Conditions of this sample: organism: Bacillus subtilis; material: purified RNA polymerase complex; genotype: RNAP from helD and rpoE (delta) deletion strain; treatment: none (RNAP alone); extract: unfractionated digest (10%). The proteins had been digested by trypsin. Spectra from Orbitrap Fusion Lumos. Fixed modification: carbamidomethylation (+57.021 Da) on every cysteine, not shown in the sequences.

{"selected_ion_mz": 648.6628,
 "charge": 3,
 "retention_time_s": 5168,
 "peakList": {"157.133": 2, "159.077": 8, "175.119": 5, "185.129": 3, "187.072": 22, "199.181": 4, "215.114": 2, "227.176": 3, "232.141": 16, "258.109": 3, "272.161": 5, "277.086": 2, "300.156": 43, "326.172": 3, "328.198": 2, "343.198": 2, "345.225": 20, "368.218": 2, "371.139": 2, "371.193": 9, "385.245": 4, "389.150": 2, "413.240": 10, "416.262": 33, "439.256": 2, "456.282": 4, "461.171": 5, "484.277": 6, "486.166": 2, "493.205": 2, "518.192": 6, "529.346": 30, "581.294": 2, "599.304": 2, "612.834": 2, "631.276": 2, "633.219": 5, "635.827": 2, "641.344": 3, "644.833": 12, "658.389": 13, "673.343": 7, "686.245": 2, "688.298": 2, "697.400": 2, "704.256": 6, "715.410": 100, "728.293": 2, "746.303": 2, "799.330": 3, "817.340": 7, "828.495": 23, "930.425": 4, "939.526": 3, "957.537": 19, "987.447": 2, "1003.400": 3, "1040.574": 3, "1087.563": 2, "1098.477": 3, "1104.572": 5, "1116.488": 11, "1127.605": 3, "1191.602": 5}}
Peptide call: GEILADGPSM[Oxidation]ELGELALGR (confidence 99%)
Chemical formula: C82H138N22O30S
Error: -0.2 ppm
Bonds covered: 17 of 18
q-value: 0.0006
Measured neutral mass: 1942.967 Da
Residues the ladder does not order: G1-E2
Peak labels:
175.119 → y1
232.141 → y2
345.225 → y3
416.262 → y4
529.346 → y5
658.389 → y6
715.410 → y7
828.495 → y8
957.537 → y9
1104.572 → y10
1191.602 → y11
644.833 → y12^2
673.343 → y13^2
187.072 → b2
300.156 → b3
413.240 → b4
484.277 → b5
599.304 → b6
987.447 → b10
1116.488 → b11
215.114 → y2-NH3
328.198 → y3-NH3
697.400 → y7-H2O
939.526 → y9-H2O
1040.574 → y10-CH4SO
1127.605 → y11-CH4SO
612.834 → y12-CH4SO^2
635.827 → y12-H2O^2
641.344 → y13-CH4SO^2
581.294 → b6-H2O
1098.477 → b11-H2O
159.077 → a2
272.161 → a3
385.245 → a4
456.282 → a5
157.133 → internal LA-CO
185.129 → internal LA
199.181 → internal IL-CO
227.176 → internal IL
277.086 → internal M[Oxidation]E
371.193 → internal GELA
389.150 → internal GPSM[Oxidation]
461.171 → internal PSM[Oxidation]E
631.276 → internal PSM[Oxidation]ELG